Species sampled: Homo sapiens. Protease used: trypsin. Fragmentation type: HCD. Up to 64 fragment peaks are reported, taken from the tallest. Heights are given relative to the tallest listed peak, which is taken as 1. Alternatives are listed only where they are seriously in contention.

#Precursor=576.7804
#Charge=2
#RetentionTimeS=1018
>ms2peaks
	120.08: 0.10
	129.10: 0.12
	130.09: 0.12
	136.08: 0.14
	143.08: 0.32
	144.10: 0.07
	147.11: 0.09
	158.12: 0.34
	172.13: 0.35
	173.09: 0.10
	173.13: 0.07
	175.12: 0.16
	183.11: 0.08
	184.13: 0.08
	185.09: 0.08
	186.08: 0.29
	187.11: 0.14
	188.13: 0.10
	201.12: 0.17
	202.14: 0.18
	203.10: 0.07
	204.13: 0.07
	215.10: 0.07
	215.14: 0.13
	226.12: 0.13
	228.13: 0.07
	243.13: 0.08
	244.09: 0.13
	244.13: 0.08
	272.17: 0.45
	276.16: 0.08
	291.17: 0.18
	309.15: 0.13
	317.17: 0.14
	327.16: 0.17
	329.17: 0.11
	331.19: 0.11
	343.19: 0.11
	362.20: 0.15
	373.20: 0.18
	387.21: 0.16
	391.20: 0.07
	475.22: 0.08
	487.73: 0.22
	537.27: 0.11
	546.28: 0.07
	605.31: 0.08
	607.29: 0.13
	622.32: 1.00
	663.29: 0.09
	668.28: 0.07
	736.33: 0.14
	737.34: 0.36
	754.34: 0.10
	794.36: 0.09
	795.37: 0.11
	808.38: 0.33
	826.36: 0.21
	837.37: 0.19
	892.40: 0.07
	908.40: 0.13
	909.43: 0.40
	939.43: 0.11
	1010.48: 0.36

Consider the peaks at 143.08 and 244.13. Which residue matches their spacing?
Measured gap 101.05 versus residue mass 101.05: a match to threonine (T).

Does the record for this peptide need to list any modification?
Affirmative: carbamylation on the N-terminus.

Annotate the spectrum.
| m/z | ion |
|---|---|
| 147.11 | y1 +K |
| 204.13 | y2 +G |
| 291.17 | y3 +S |
| 362.20 | y4 +A |
| 622.32 | y6 +PY |
| 737.34 | y7 +D |
| 808.38 | y8 +A |
| 909.43 | y9 +T |
| 1010.48 | y10 +T |
| 143.08 | b1 +[Carbamyl]-V |
| 244.13 | b2 +T |
| 129.10 | y1-H2O |
| 130.09 | y1-NH3 |
| 187.11 | y2-NH3 |
| 892.40 | y9-NH3 |
| 226.12 | b2-H2O |
| 327.16 | b3-H2O |
| 136.08 | imm Y |

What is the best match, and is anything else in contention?
[Carbamyl]-VTTADPYASGK (confidence 0.99)

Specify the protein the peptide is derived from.
Large ribosomal subunit protein bL19m (MRPL19, P49406), residues 119 to 129.

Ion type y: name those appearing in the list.
y1, y2, y3, y4, y6, y7, y8, y9 and y10.

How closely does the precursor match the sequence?
Error +0.3 ppm vs. calculated m/z 576.7802.